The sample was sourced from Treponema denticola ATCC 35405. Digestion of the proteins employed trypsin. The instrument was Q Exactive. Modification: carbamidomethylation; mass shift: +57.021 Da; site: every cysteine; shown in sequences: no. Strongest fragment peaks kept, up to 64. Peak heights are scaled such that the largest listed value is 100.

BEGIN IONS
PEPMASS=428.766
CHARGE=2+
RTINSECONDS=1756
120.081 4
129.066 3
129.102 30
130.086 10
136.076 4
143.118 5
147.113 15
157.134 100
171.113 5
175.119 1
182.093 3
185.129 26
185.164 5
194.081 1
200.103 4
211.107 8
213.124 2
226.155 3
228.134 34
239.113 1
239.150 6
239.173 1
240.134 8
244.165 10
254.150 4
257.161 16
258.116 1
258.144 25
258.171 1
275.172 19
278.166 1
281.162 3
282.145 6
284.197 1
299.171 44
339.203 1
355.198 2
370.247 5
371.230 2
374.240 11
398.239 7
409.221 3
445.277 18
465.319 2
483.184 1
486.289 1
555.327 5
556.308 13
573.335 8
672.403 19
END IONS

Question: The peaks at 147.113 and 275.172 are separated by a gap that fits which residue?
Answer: A residue mass of 128.059, that of glutamine (Q), matches the observed gap of 128.059.

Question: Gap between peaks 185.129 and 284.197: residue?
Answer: The interval measures 99.068 and matches valine (V), residue mass 99.068.

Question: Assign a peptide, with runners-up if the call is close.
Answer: AIVQAVQK (confidence 0.99)

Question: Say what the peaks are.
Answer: 129.102 (y1-H2O) | 130.086 (y1-NH3) | 143.118 (internal AV-CO) | 147.113 (y1) | 157.134 (a2) | 171.113 (internal AV) | 185.129 (b2) | 200.103 (internal QA) | 228.134 (internal VQ) | 257.161 (y2-H2O) | 258.144 (y2-NH3) | 275.172 (y2) | 284.197 (b3) | 299.171 (internal VQA) | 374.240 (y3) | 398.239 (internal VQAV) | 445.277 (y4) | 556.308 (y5-NH3) | 573.335 (y5) | 672.403 (y6)

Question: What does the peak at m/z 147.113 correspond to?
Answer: mz=147.113; ion=y1; description=the last residue (K), charge 1+